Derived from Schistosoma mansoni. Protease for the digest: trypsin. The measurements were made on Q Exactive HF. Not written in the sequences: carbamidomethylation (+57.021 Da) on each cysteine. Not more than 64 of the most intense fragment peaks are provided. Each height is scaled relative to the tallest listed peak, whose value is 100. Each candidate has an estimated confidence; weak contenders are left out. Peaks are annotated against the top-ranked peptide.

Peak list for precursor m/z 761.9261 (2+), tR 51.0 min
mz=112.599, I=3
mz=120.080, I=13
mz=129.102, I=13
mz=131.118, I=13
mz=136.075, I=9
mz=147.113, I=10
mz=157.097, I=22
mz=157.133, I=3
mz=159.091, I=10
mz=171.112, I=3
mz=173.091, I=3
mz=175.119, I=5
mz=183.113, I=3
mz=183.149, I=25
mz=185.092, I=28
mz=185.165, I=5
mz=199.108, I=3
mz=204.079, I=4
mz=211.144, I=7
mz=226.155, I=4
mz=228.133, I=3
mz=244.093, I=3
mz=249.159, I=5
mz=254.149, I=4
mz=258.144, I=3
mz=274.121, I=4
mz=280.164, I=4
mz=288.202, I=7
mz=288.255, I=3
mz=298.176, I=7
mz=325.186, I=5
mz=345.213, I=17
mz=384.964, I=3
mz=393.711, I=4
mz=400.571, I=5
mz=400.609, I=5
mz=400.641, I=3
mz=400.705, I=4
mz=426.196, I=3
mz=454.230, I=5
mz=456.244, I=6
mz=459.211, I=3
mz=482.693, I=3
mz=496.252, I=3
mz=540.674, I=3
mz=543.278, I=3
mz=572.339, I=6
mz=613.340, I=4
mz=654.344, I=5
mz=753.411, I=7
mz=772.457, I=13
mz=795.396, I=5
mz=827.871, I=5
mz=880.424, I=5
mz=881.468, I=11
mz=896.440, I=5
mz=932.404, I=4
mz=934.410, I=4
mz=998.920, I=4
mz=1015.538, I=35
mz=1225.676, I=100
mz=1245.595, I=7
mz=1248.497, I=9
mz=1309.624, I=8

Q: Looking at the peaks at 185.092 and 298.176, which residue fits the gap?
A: The peaks are 113.084 apart, matching leucine or isoleucine (L/I) with residue mass 113.084.

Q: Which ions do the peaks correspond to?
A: 147.113 [y1]; 345.213 [y3]; 572.339 [y5]; 772.457 [y7]; 1015.538 [y9]; 1225.676 [y11]; 613.340 [y11++]; 185.092 [b2]; 298.176 [b3]; 129.102 [y1-H2O]; 456.244 [y4-NH3]; 280.164 [b3-H2O]; 157.097 [a2]; 753.411 [p-NH3++]; 171.112 [PT-CO internal]; 183.149 [PI-CO internal]; 199.108 [PT internal]; 211.144 [PI internal]; 228.133 [IN internal]; 244.093 [NE internal]; 325.186 [PIN internal]; 454.230 [PINE internal]; 654.344 [PINESL internal]

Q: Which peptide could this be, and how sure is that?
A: SPIPINESLVQPTK
How sure: very strong

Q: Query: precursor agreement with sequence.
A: Theoretical m/z = 761.9274, thus error = -1.7 ppm.

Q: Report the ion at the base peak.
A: Assignment for m/z 1225.676: y11, i.e. the last 11 residues (PINESLVQPTK), charge 1+.